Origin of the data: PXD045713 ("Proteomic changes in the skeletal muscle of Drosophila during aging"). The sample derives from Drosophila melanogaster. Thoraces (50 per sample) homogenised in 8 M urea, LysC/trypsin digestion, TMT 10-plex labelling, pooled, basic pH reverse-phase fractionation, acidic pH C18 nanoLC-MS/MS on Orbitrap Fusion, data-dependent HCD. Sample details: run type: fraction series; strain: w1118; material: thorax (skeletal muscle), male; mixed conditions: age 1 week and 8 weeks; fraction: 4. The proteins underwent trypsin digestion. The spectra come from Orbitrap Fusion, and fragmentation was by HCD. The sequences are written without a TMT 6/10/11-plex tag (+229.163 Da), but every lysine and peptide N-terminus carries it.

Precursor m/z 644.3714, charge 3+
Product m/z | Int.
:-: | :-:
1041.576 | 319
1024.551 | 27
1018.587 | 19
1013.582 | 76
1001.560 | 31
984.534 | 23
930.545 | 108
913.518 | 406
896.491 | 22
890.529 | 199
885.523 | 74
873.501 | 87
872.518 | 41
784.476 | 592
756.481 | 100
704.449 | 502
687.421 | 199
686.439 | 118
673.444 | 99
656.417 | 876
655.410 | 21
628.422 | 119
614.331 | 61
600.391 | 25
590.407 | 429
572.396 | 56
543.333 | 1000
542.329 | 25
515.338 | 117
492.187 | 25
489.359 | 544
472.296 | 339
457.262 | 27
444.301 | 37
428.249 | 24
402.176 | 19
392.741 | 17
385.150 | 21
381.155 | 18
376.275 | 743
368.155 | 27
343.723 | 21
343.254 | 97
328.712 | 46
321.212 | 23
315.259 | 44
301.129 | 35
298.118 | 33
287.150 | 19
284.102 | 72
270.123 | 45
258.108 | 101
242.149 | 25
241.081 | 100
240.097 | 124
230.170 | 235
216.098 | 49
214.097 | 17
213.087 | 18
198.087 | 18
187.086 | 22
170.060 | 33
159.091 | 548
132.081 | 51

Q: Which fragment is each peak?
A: y1 +K (376.275), y2 +L (489.359), y3 +T (590.407), y4 +N (704.449), y5 +W (890.529), y6 +Q (1018.587), b1 +L (343.254), b2 +E (472.296), b3 +A (543.333), b4 +L (656.417), b5 +Q (784.476), b6 +E (913.518), b7 +Q (1041.576), y3-H2O (572.396), y4-H2O (686.439), y4-NH3 (687.421), y4-H2O^2 (343.723), y5-H2O (872.518), y5-NH3 (873.501), y6-NH3 (1001.560), b6-NH3 (896.491), b7-NH3 (1024.551), a1 (315.259), a2 (444.301), a3 (515.338), a4 (628.422), a5 (756.481), a6 (885.523), a7 (1013.582), internal NT-H2O (198.087), internal NT (216.098), internal QE-H2O (240.097), internal LQ (242.149), internal QE (258.108), internal WN (301.129), internal WNT (402.176), imm(W) (159.091), intact tag (230.170)

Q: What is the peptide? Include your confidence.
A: LEALQEQWNTLK
Assignment confidence: very high
Other contenders: n/a

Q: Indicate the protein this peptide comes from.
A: Spectrin alpha chain (alpha-Spec, P13395), residues 868 to 879.

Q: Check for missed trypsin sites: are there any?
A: None were missed.

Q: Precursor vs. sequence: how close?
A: Error -0.3 ppm vs. calculated m/z 644.3716.

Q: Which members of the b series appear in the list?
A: b1, b2, b3, b4, b5, b6 and b7.